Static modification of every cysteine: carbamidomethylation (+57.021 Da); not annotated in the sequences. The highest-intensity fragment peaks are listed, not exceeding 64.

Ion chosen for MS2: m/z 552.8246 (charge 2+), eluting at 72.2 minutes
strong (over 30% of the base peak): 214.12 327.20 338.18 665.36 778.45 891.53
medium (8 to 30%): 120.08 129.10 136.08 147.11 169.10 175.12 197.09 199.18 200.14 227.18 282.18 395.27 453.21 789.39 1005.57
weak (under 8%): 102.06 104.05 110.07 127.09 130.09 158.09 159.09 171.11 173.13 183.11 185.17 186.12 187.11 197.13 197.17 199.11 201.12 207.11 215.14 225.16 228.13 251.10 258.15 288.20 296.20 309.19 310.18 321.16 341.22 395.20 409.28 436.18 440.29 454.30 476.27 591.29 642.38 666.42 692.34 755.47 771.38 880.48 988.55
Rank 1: VNLLLVDYR
Match probability: 99%
Other possibilities: -
Mods: none
Chemical formula: C51H85N13O14
Precursor mass error: +0.7 ppm
Backbone bonds with an ion: 7 of 8
Taxon: Homo sapiens
Assignments: imm. Y (136.08), y1-17 (158.09), y1 (175.12), a2 (186.12), b2-17 (197.09), internal LL-28 (199.18), internal NL-28 (200.14), b2 (214.12), internal LL (227.18), internal NL (228.13), b3-18 (309.19), b3-17 (310.18), y2-17 (321.16), b3 (327.20), y2 (338.18), internal NLL (341.22), y3-17 (436.18), b4 (440.29), y3 (453.21), internal NLLL (454.30), y5 (665.36), y6 (778.45), y7 (891.53), y8-17 (988.55), y8 (1005.57)

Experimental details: Sample source (organism): Homo sapiens. The sample: material: bladder tissue; method: LC-MS/MS, Q Exactive HF. Enzyme used for proteolysis: trypsin. Ions fragmented via HCD.